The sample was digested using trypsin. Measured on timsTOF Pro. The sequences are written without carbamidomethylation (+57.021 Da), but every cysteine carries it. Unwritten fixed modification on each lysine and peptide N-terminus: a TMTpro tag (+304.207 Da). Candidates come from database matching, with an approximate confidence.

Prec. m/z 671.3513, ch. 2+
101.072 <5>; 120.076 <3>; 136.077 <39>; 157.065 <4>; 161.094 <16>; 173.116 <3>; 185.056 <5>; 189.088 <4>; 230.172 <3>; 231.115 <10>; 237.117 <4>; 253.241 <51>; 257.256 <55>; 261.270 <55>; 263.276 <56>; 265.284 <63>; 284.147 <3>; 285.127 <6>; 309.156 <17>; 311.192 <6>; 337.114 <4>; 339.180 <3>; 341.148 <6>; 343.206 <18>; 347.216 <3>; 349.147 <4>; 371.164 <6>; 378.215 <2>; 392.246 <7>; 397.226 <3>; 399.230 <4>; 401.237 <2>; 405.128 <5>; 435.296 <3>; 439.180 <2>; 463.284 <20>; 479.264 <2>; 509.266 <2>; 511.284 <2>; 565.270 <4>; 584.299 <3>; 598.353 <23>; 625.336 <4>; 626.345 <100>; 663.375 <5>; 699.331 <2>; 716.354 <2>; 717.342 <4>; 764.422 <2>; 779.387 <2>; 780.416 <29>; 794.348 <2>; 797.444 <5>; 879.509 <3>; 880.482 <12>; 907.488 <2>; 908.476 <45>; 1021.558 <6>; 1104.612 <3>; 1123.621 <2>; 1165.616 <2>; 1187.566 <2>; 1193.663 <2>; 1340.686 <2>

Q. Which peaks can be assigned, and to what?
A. 716.354: y7+; 392.246: b1+ +S; 463.284: b2+ +A; 626.345: b3+ +Y; 780.416: b5+ +PG; 908.476: b6+ +Q; 1021.558: b7+ +I; 699.331: y7-NH3+; 598.353: a3+; 880.482: a6+; 584.299: internal-PGQITS; 101.072: Imm-Q; 136.077: Imm-Y

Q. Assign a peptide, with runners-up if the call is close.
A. SAYPGQITSN (almost certain, 98%)

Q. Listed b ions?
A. b1, b2, b3, b5, b6 and b7.

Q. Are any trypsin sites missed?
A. None were missed.

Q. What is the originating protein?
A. Serine protease 1 (PRSS1, P00760, Bos taurus), residues 173 to 182.

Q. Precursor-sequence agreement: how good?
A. The deviation from the calculated m/z of 671.3521 is -1.2 ppm.